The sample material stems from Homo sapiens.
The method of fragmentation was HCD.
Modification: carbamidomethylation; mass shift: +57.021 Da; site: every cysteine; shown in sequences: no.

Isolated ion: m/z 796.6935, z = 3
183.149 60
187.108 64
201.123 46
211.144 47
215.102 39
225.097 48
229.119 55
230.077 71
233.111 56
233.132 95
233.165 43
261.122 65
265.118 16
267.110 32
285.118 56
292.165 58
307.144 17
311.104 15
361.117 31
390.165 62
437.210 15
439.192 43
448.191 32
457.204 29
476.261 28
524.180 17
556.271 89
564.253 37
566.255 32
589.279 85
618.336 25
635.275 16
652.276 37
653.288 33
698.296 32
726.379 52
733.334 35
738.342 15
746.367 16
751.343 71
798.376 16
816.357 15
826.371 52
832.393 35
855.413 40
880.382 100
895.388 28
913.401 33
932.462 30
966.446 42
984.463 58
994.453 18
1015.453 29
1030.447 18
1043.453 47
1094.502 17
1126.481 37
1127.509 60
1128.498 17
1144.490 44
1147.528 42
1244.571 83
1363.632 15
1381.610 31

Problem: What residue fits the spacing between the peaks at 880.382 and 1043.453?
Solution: Gap 163.071: tyrosine (Y), residue mass 163.063.

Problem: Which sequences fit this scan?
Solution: GDGMYKVEYTPYEEGLHSVDV
ID confidence: 99%

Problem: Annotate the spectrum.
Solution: [(233.111, "y_2"), (556.271, "y_5"), (726.379, "y_7"), (855.413, "y_8"), (984.463, "y_9"), (1147.528, "y_10"), (1244.571, "y_11"), (230.077, "b_3"), (361.117, "b_4"), (524.180, "b_5"), (652.276, "b_6"), (751.343, "b_7"), (880.382, "b_8"), (1043.453, "b_9"), (1144.490, "b_10"), (215.102, "y_2-H2O"), (966.446, "y_9-H2O"), (733.334, "b_7-H2O"), (1126.481, "b_10-H2O"), (1015.453, "a_9"), (390.165, "internal-PYE"), (437.210, "internal-EGLH"), (439.192, "internal-HSVD")]

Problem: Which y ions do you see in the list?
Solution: y2, y5, y7, y8, y9, y10 and y11.

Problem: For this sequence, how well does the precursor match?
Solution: Since the calculated m/z is 796.6949, the error works out to -1.7 ppm.

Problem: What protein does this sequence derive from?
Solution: Filamin-A (FLNA, P21333), residues 1313 to 1333.

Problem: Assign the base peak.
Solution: m/z 880.382: b_8, the first 8 residues (GDGMYKVE), charge 1+.